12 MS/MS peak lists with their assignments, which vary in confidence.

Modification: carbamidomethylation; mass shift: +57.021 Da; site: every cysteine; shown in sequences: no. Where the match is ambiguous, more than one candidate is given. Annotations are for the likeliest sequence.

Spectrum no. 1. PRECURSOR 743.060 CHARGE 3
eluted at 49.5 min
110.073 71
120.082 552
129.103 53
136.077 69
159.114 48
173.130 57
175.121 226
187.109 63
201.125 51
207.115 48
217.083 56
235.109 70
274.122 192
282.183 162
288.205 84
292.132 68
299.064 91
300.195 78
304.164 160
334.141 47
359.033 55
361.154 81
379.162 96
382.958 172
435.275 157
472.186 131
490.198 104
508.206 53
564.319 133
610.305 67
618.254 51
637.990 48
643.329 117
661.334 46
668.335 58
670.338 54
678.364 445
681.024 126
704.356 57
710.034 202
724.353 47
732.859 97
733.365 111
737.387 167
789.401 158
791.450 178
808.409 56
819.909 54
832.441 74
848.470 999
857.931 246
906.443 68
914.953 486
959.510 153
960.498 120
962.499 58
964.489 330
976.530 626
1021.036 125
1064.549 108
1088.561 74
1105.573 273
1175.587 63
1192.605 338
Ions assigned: none
Likeliest peptide: no reliable match

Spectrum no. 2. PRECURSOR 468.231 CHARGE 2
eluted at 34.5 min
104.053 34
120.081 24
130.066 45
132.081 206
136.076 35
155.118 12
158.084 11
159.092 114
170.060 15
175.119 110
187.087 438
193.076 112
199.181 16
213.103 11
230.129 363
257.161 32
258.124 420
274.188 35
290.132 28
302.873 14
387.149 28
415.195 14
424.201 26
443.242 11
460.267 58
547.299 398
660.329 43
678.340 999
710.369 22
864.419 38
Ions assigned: [(175.119, "y1"), (274.188, "y2"), (460.267, "y3"), (547.299, "y4"), (678.340, "y5"), (864.419, "y6"), (258.124, "b2"), (257.161, "y2-NH3"), (443.242, "y3-NH3"), (660.329, "y5-H2O"), (424.201, "y6-NH3^2+"), (230.129, "a2"), (104.053, "imm. M"), (159.092, "imm. W")]
Likeliest peptide: AWMSWVR
Certainty: 99%
Order not shown by the fragments: none

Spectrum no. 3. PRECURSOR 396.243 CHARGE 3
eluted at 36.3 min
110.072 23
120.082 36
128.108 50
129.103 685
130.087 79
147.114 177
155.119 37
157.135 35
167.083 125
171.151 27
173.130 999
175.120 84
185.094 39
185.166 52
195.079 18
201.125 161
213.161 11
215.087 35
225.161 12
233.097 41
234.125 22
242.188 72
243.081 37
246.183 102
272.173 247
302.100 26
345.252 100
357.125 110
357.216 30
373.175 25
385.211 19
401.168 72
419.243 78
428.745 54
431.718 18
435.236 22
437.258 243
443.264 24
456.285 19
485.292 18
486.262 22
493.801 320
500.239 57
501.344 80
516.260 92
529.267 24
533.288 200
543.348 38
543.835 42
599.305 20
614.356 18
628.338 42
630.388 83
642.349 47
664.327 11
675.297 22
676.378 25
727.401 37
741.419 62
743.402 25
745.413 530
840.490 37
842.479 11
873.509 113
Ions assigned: [(147.114, "y1"), (246.183, "y2"), (345.252, "y3"), (173.130, "y3^2+"), (501.344, "y5"), (630.388, "y6"), (745.413, "y7"), (873.509, "y8"), (437.258, "y8^2+"), (493.801, "y9^2+"), (201.125, "b2"), (743.402, "b7"), (129.103, "y1-H2O"), (130.087, "y1-NH3"), (727.401, "y7-H2O"), (428.745, "y8-NH3^2+"), (485.292, "y9-NH3^2+"), (185.166, "internal VL-CO"), (213.161, "internal VL"), (242.188, "internal LK"), (302.100, "internal DEG"), (357.216, "internal LKD"), (373.175, "internal KDE"), (385.211, "internal EGVV"), (401.168, "internal DEGV"), (456.285, "internal VLKD"), (486.262, "internal LKDE")]
Likeliest peptide: TVLKDEGVVVK
Certainty: 99%
Order not shown by the fragments: T1-V2

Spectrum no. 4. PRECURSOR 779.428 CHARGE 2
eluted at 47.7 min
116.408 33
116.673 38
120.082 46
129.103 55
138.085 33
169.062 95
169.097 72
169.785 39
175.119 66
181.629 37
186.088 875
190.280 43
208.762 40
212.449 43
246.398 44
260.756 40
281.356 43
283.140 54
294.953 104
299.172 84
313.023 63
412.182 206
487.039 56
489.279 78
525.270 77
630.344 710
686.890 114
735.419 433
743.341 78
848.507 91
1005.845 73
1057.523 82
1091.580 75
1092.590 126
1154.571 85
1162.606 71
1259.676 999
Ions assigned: [(175.119, "y1"), (489.279, "y4"), (735.419, "y6"), (848.507, "y7"), (1091.580, "y9"), (1162.606, "y10"), (1259.676, "y11"), (630.344, "y11^2+"), (686.890, "y12^2+"), (186.088, "b2"), (299.172, "b3"), (169.062, "b2-NH3"), (169.097, "internal PA"), (283.140, "internal PAN"), (412.182, "internal PANE"), (525.270, "internal PANEI"), (120.082, "imm. F")]
Likeliest peptide: GQIPANEIFVTNVR
Certainty: 99%
Order not shown by the fragments: G1-Q2, N6-E7, F9-V10, T11-V13

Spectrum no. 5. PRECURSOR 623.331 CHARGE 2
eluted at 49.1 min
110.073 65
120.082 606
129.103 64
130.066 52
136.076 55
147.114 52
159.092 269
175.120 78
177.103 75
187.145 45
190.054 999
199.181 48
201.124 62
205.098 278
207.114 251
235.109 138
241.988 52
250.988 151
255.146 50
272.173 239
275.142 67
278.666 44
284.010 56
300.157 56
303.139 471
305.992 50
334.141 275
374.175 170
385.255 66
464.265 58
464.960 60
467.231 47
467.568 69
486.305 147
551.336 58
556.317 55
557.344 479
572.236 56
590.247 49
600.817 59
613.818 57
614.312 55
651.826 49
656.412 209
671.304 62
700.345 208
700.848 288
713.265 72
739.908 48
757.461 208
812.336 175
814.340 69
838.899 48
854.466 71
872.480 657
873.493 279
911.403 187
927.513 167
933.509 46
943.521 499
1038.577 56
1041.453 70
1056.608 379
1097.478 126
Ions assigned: [(175.120, "y1"), (272.173, "y2"), (385.255, "y3"), (486.305, "y4"), (557.344, "y5"), (656.412, "y6"), (757.461, "y7"), (872.480, "y8"), (943.521, "y9"), (1056.608, "y10"), (190.054, "b1"), (303.139, "b2"), (374.175, "b3"), (590.247, "b5"), (255.146, "y2-NH3"), (854.466, "y8-H2O"), (572.236, "b5-H2O"), (671.304, "b6-H2O"), (275.142, "a2"), (201.124, "internal TV"), (300.157, "internal LAD")]
Likeliest peptide: (ac)-M(ox)LADTVATLPR
Certainty: 99%
Order not shown by the fragments: none

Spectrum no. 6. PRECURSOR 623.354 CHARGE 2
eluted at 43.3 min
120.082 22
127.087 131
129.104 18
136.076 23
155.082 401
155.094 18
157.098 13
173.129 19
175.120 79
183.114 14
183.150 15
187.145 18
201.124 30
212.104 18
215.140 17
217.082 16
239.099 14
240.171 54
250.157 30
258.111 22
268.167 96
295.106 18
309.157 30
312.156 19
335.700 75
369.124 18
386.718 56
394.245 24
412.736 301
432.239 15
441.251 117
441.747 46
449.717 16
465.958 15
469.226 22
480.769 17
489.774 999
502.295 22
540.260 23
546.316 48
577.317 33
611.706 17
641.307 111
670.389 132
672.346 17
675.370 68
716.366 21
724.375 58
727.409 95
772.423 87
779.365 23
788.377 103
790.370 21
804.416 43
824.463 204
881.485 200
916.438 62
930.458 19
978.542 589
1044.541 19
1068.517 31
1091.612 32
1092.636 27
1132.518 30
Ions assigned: [(175.120, "y1"), (502.295, "y4"), (670.389, "y6"), (335.700, "y6^2+"), (727.409, "y7"), (824.463, "y8"), (412.736, "y8^2+"), (881.485, "y9"), (441.251, "y9^2+"), (978.542, "y10"), (489.774, "y10^2+"), (1091.612, "y11"), (546.316, "y11^2+"), (155.082, "b2"), (268.167, "b3"), (432.239, "y9-H2O^2+"), (480.769, "y10-H2O^2+"), (250.157, "b3-H2O"), (127.087, "a2"), (240.171, "a3"), (212.104, "internal GPG"), (309.157, "internal PGPG")]
Likeliest peptide: GPLPGPGPALVDR
Certainty: 99%
Order not shown by the fragments: G1-P2, P8-A9, L10-D12

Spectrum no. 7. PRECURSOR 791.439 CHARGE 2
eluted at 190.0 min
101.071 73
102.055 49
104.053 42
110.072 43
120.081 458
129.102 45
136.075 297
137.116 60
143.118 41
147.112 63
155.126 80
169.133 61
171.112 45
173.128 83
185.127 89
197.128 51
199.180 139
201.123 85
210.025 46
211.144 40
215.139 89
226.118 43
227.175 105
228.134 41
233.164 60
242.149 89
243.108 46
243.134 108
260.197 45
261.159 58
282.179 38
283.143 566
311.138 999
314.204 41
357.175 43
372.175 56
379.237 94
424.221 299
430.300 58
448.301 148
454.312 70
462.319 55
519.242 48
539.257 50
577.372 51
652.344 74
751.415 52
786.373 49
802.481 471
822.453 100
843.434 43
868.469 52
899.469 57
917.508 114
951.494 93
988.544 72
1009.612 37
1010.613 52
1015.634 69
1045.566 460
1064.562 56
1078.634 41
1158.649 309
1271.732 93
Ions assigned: [(147.112, "y1"), (260.197, "y2"), (430.300, "y4"), (577.372, "y5"), (802.481, "y7"), (917.508, "y8"), (988.544, "y9"), (1045.566, "y10"), (1158.649, "y11"), (1271.732, "y12"), (311.138, "b2"), (424.221, "b3"), (129.102, "y1-H2O"), (283.143, "a2"), (143.118, "internal LG-CO"), (171.112, "internal LG"), (199.180, "internal IL-CO"), (226.118, "internal PQ"), (227.175, "internal IL"), (233.164, "internal FI-CO"), (242.149, "internal LGA"), (261.159, "internal FI"), (357.175, "internal LGAD"), (101.071, "imm. Q"), (120.081, "imm. F"), (136.075, "imm. Y")]
Likeliest peptide: YFILGADPQFGLIK
Certainty: 99%
Order not shown by the fragments: Y1-F2, P8-Q9, G11-L12

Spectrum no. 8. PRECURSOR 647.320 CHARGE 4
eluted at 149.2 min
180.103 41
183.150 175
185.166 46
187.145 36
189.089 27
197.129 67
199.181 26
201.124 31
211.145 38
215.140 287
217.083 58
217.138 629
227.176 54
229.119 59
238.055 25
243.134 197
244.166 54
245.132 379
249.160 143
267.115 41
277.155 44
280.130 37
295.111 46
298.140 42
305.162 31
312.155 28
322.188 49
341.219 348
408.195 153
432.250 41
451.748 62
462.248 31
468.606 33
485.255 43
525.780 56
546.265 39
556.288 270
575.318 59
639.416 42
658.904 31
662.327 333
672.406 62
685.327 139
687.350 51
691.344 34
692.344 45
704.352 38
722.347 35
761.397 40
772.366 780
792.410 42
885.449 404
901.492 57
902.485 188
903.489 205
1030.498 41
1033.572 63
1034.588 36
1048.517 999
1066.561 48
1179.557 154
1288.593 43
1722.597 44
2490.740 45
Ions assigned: [(322.188, "y2"), (485.255, "y3"), (556.288, "y4"), (685.327, "y5"), (772.366, "y6"), (885.449, "y7"), (1048.517, "y8"), (1179.557, "y9"), (305.162, "y2-NH3"), (1030.498, "y8-H2O"), (408.195, "internal IMY")]
Likeliest peptide: (ac)-NTPVKCAGAPQKIMYLSEAYFR
Certainty: 90%
Order not shown by the fragments: N1-I13, F21-R22

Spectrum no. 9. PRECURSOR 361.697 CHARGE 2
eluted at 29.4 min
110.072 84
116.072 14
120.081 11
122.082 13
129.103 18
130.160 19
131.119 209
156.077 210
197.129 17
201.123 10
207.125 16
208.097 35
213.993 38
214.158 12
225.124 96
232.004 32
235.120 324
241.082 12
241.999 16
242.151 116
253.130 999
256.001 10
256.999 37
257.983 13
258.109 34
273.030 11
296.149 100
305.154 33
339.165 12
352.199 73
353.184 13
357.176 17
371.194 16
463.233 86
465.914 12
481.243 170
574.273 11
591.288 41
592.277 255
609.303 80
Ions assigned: [(156.077, "y1"), (253.130, "y2"), (352.199, "y3"), (481.243, "y4"), (609.303, "y5"), (305.154, "y5^2+"), (242.151, "b2"), (371.194, "b3"), (235.120, "y2-H2O"), (463.233, "y4-H2O"), (591.288, "y5-H2O"), (592.277, "y5-NH3"), (296.149, "y5-H2O^2+"), (225.124, "b2-NH3"), (214.158, "a2"), (353.184, "prec-NH3^2+"), (197.129, "internal VP"), (258.109, "internal QE"), (339.165, "internal QEV-H2O"), (357.176, "internal QEV"), (110.072, "imm. H")]
Likeliest peptide: LQEVPH
Certainty: 99%
Order not shown by the fragments: none

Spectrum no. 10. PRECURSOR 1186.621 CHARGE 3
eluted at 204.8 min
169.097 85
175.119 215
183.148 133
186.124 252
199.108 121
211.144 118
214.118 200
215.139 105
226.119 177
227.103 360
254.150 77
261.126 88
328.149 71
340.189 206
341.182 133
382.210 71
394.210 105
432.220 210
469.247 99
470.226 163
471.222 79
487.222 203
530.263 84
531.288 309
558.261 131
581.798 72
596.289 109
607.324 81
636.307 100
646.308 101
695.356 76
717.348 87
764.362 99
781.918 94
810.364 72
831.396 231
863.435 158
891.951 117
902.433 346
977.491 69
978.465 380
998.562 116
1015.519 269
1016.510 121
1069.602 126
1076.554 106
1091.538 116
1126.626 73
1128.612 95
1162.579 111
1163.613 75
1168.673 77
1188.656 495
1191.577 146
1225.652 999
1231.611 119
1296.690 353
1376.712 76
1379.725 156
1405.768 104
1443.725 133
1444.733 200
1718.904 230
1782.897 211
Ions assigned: [(175.119, "y1"), (432.220, "y3"), (531.288, "y4"), (646.308, "y5"), (717.348, "y6"), (831.396, "y7"), (902.433, "y8"), (1015.519, "y9"), (1128.612, "y10"), (1225.652, "y11"), (1296.690, "y12"), (1443.725, "y13"), (1782.897, "y16"), (891.951, "y16^2+"), (214.118, "b2"), (382.210, "b4"), (607.324, "b7"), (977.491, "b11"), (1076.554, "b12"), (1191.577, "b13"), (1379.725, "y13-CH4SO"), (1718.904, "y16-CH4SO"), (1444.733, "b16-H2O"), (186.124, "a2"), (169.097, "internal PA"), (183.148, "internal PI-CO"), (199.108, "internal TP"), (211.144, "internal PI"), (215.139, "internal LT"), (226.119, "internal PAG"), (227.103, "internal PE"), (261.126, "internal IM(ox)"), (328.149, "internal TPE"), (340.189, "internal PEI"), (394.210, "internal PAGPA"), (471.222, "internal QQVD"), (487.222, "internal PEIM(ox)"), (558.261, "internal PEIM(ox)A")]
Likeliest peptide: NVPAGPAGGQQVDLASVLTPEIM(ox)APILANADVQER
Certainty: 99%
Order not shown by the fragments: N1-V2, P3-A4, G5-A7, G8-Q11, L14-T19, P20-I22, Q33-E34

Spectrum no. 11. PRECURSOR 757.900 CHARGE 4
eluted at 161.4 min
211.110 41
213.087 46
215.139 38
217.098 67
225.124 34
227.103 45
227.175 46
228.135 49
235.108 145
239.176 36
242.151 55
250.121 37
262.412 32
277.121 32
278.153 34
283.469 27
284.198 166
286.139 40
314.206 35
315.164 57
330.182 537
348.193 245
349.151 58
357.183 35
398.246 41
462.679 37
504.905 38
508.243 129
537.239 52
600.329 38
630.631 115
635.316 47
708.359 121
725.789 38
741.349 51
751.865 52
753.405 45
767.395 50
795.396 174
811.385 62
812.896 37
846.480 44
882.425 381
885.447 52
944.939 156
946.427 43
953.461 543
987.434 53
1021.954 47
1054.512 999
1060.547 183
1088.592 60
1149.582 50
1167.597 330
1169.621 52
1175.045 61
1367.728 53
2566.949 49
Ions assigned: [(278.153, "y2"), (508.243, "y4"), (708.359, "y6"), (795.396, "y7"), (882.425, "y8"), (953.461, "y9"), (1054.512, "y10"), (1167.597, "y11"), (242.151, "b2"), (357.183, "b6^2+"), (1149.582, "y11-H2O"), (225.124, "b2-NH3"), (753.405, "prec-H2O^4+"), (215.139, "internal LT"), (227.175, "internal LL"), (228.135, "internal VQ"), (235.108, "internal AY"), (314.206, "internal SLL"), (330.182, "internal FSL-H2O"), (348.193, "internal FSL")]
Likeliest peptide: QLERDAYVQALARFSLLTASSSITEMK
Certainty: 90%
Order not shown by the fragments: Q1-L2, E3-A6, Y7-L16, S22-I23, T24-E25, M26-K27

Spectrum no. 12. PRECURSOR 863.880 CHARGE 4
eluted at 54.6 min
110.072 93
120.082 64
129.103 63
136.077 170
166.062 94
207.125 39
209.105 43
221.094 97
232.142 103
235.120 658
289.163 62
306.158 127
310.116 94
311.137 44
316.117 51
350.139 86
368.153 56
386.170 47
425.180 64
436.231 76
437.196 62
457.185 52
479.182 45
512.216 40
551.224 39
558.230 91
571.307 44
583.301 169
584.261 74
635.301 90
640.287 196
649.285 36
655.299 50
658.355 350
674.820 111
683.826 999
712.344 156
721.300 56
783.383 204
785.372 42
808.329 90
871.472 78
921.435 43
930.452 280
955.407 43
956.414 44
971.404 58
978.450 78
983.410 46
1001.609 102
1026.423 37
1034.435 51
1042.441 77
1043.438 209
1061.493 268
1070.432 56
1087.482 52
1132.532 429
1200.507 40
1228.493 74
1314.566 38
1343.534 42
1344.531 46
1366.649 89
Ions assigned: [(232.142, "y2"), (289.163, "y3"), (436.231, "y4"), (583.301, "y5"), (712.344, "y6"), (783.383, "y7"), (930.452, "y8"), (1061.493, "y9"), (1132.532, "y10"), (635.301, "y11^2+"), (1366.649, "y12"), (683.826, "y12^2+"), (1087.482, "y19^2+"), (386.170, "b5"), (1043.438, "b23^2+"), (674.820, "y12-H2O^2+"), (311.137, "b4-H2O"), (425.180, "b6-H2O"), (512.216, "b7-H2O"), (1026.423, "b14-H2O"), (1034.435, "b23-H2O^2+"), (207.125, "internal PH-CO"), (209.105, "internal HA"), (235.120, "internal PH"), (306.158, "internal PHA"), (310.116, "internal HGD"), (437.196, "internal PHAM"), (457.185, "internal FHGD"), (110.072, "imm. H"), (120.082, "imm. F"), (136.077, "imm. Y")]
Likeliest peptide: SGPSGGSGGGANGTSFSYTFHGDPHAMFAEFFGGR via the M+1 peak
Certainty: 75%
Next best: SGPSGGSGGGAN(deam)GTSFSYTFHGDPHAMFAEFFGGR, probability 10%
The extra dalton could be deamidation or an isotope peak.

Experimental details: Species sampled: Homo sapiens. How were the ions fragmented? By HCD.